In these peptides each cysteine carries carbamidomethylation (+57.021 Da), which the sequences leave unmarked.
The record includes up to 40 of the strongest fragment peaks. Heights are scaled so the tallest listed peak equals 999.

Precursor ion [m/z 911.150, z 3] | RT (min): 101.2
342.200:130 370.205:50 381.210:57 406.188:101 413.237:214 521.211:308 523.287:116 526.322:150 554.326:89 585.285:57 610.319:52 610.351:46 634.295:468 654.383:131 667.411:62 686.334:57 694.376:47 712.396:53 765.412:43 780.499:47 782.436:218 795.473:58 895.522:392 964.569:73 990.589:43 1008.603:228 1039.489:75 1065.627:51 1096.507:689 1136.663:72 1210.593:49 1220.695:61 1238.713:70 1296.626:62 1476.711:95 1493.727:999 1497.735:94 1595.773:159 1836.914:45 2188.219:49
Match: DILALQQLIGATPTSIGEYLIDCAR - 80% or DILALQQLIGATPTSIGEYLLDCAR - 20%
I/L variants: identical fragment masses.
Observed mass: 2730.428 Da
Peak labels (first sequence): b3 (342.200) | internal LQQ (370.205) | y3 (406.188) | b4 (413.237) | y4 (521.211) | b5 (526.322) | internal PTSIGE (585.285) | y5 (634.295) | b6 (654.383) | b7-NH3 (765.412) | b7 (782.436) | b8 (895.522) | b9-H2O (990.589) | b9 (1008.603) | y8 (1039.489) | b10 (1065.627) | y9 (1096.507) | b11 (1136.663) | b12-NH3 (1220.695) | y11 (1296.626) | y13-H2O (1476.711) | y14 (1595.773) | y17 (1836.914)

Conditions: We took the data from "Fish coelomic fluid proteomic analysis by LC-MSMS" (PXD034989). Proteins were subjected to digestion with trypsin. Analysis was carried out on timsTOF Pro.